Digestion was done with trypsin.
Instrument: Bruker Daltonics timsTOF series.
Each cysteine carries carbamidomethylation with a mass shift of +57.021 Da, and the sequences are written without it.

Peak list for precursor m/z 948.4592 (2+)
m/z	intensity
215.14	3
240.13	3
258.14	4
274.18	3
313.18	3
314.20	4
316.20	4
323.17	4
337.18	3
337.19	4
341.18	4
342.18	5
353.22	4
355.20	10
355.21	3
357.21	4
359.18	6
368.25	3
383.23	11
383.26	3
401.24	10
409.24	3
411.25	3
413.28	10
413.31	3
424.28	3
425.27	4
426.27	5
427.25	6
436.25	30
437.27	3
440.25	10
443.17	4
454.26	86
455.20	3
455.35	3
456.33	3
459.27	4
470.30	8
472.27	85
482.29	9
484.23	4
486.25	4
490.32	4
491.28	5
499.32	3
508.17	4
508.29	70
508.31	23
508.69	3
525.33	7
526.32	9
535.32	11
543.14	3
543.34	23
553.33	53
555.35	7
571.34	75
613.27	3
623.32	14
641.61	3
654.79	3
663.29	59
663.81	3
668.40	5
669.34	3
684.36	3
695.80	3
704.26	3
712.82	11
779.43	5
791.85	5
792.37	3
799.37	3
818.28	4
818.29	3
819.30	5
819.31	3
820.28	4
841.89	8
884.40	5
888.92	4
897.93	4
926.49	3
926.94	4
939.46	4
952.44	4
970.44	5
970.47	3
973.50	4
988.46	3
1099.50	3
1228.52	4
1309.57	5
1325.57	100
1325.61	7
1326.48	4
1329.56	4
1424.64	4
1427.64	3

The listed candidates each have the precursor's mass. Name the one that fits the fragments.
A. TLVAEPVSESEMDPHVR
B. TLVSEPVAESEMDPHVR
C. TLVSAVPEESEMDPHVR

Answer: C, TLVSAVPEESEMDPHVR.

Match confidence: 0.99
Assignments:
215.14  b2
240.13  VSA-H2O internal
258.14  VSA internal
274.18  y2
314.20  b3
355.20  SAVP internal
383.23  b4-H2O
401.24  b4
411.25  y3
454.26  b5-H2O
472.27  b5
491.28  y4-NH3
508.29  y4
543.34  a6
553.33  b6-H2O
571.34  b6
623.32  y5
654.79  y11-NH3^2
663.29  y11^2
668.40  b7
712.82  y12^2
779.43  b8-H2O
791.85  y14^2
888.92  y16-H2O^2
897.93  y16^2
926.49  b9
939.46  precursor-H2O^2
952.44  y8-H2O
970.44  y8
1099.50  y9
1228.52  y10
1325.57  y11
1424.64  y12